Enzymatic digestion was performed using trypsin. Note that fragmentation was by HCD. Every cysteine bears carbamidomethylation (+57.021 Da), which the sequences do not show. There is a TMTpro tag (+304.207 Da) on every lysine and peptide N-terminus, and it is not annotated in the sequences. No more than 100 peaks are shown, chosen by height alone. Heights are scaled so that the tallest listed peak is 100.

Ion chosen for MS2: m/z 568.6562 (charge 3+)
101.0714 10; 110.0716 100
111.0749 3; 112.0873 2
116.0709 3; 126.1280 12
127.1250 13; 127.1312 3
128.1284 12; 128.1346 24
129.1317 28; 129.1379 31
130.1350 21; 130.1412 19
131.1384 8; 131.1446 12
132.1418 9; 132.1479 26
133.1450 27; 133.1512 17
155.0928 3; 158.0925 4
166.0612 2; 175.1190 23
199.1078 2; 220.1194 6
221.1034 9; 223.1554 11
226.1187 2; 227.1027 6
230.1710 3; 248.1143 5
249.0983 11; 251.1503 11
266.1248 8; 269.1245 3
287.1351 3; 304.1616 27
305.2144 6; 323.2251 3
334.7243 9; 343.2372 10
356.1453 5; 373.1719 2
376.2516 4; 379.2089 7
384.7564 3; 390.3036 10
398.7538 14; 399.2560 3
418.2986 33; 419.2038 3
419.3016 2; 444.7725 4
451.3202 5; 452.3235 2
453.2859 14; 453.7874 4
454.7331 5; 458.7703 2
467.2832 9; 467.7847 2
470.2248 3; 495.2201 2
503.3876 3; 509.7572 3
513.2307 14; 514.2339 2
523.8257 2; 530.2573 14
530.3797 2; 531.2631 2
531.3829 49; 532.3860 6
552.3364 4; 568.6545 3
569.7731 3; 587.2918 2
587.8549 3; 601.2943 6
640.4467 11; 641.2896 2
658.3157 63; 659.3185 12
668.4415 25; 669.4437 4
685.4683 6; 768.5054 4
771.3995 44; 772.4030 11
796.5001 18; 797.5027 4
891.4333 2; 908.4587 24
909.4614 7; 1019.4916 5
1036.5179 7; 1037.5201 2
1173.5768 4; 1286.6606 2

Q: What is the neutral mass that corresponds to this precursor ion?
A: The calculation (m/z − 1.00728) × 3 returns 1702.947 Da.

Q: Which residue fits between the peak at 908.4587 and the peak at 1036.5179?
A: The gap equals 128.0592 and corresponds to glutamine (Q), which has a residue mass of 128.0586.

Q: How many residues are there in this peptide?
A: 12 residues.

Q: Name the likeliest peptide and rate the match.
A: {"ILHQHLGAPEER": 0.99}

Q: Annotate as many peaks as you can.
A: y1 (175.1190), y2 (304.1616), y4 (530.2573), y5 (601.2943), y6 (658.3157), y7 (771.3995), y8 (908.4587), y8^2 (454.7331), y9 (1036.5179), y10 (1173.5768), y10^2 (587.2918), y11 (1286.6606), b1 (418.2986), b2 (531.3829), b3 (668.4415), b3^2 (334.7243), b4 (796.5001), b4^2 (398.7538), b5^2 (467.2832), b6^2 (523.8257), b7^2 (552.3364), b8^2 (587.8549), y1-17 (158.0925), y2-17 (287.1351), y4-17 (513.2307), y6-17 (641.2896), y8-17 (891.4333), y9-17 (1019.4916), y9-18^2 (509.7572), b5-17^2 (458.7703), a1 (390.3036), a2 (503.3876), a3 (640.4467), a4 (768.5054), p^3 (568.6545), int PE-28 (199.1078), int LH-28 (223.1554), int GAP (226.1187), int PE (227.1027), int LH (251.1503), int HQ (266.1248), int PEE (356.1453), int LHQ (379.2089), imm(Q) (101.0714), imm(H) (110.0716), imm(R-17) (112.0873), whole tag (305.2144), reporter ion (126.1280), reporter ion (127.1250), reporter ion (127.1312), reporter ion (128.1284), reporter ion (128.1346), reporter ion (129.1317), reporter ion (129.1379), reporter ion (130.1350), reporter ion (130.1412), reporter ion (131.1384), reporter ion (131.1446), reporter ion (132.1418), reporter ion (132.1479), reporter ion (133.1450), reporter ion (133.1512), imm(H) iso1 (111.0749), b4^2 iso1 (399.2560), b1 iso1 (419.3016), b5^2 iso1 (467.7847), y4-17 iso1 (514.2339), y4 iso1 (531.2631), b2 iso1 (532.3860), y6 iso1 (659.3185), b3 iso1 (669.4437), y7 iso1 (772.4030), b4 iso1 (797.5027), y8 iso1 (909.4614), y9 iso1 (1037.5201)

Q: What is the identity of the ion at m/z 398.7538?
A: The signal at m/z 398.7538 corresponds to b4^2, namely the first 4 residues (ILHQ), charge 2+.

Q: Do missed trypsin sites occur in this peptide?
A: It has none.

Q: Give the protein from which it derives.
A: Myoferlin (MYOF, Q9NZM1, Homo sapiens), residues 1715 to 1726.

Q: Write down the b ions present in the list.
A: b1, b2, b3, b4, b5, b6, b7 and b8.